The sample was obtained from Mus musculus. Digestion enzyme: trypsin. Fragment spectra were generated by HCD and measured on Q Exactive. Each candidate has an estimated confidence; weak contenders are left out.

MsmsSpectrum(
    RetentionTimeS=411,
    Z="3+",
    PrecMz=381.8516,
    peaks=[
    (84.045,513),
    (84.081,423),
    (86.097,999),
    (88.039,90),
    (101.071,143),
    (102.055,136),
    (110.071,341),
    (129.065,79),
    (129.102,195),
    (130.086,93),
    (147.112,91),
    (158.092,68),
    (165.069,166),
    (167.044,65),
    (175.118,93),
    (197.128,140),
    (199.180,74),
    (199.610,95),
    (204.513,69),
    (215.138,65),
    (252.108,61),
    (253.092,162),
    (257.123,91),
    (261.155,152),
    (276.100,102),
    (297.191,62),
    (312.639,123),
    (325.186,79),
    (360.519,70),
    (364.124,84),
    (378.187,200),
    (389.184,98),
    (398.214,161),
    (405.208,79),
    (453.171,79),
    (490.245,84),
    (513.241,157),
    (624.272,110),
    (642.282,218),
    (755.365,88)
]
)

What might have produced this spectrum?
M(+15.99)QILEDHNK
Estimated confidence: 99%
Other possibilities: nothing close

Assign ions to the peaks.
86.10: imm(L/I)
84.05: imm(E-H2O)
84.08: imm(K-NH3)
110.07: imm(H)
642.28: y5
378.19: y6 2+
129.10: y1-H2O
253.09: internal DH
398.21: y3
513.24: y4
261.16: y2
101.07: imm(Q)
102.06: imm(E)
312.64: y5-H2O 2+
624.27: y5-H2O
276.10: b2
389.18: b3
199.61: y3 2+
130.09: y1-NH3
147.11: y1
257.12: y4 2+
88.04: imm(D)
755.37: y6
490.25: y8-NH3 2+
325.19: b3-CH4SO
360.52: p-CH4SO 3+
252.11: internal HN

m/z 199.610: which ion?
It is y3 2+ at m/z 199.610: the last 3 residues (HNK), charge 2+.

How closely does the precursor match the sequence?
The computed m/z is 381.8536; the error is therefore -5.3 ppm.

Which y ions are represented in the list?
y1, y2, y3, y4, y5 and y6.

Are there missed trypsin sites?
No, none.